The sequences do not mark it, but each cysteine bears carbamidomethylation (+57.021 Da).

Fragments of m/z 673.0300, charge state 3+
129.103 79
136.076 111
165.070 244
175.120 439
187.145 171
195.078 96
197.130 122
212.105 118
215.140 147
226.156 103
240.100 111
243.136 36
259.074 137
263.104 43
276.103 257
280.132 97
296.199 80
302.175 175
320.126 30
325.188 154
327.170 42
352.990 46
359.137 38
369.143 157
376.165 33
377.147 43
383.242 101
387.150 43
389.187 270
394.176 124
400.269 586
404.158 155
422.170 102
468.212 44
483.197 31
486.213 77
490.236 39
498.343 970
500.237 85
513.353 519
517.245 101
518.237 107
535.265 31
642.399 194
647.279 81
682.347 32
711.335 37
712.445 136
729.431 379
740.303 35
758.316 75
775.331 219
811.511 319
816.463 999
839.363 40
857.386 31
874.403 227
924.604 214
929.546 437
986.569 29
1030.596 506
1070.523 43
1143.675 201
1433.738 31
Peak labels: 175.12 y1 +R, 400.27 y3 +PK, 513.35 y4 +I, 642.40 y5 +E, 729.43 y6 +S, 816.46 y7 +S, 929.55 y8 +I, 1030.60 y9 +T, 1143.68 y10 +L, 276.10 b2 +M[Oxidation]Q, 389.19 b3 +L, 518.24 b4 +E, 647.28 b5 +E, 775.33 b6 +Q, 874.40 b7 +V, 383.24 y3-NH3, 212.11 b2-CH4SO, 259.07 b2-NH3, 325.19 b3-CH4SO, 711.34 b6-CH4SO, 1070.52 b9-H2O, 490.24 a4, 187.15 internal LT-CO, 197.13 internal LT-H2O, 215.14 internal LT, 226.16 internal PK, 243.14 internal LE, 302.18 internal TIS, 500.24 internal QLEE
Top hit: M[Oxidation]QLEEQVLTISSEIPKR
Confidence in the match: high
Other possibilities: nothing close
PTMs: oxidation on M1 | Bonds covered: 14 of 16 | Taxon: Homo sapiens | Measured neutral mass: 2016.068 Da

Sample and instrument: This one is from Homo sapiens. Cleavage enzyme: trypsin. Peptide fragmentation: HCD.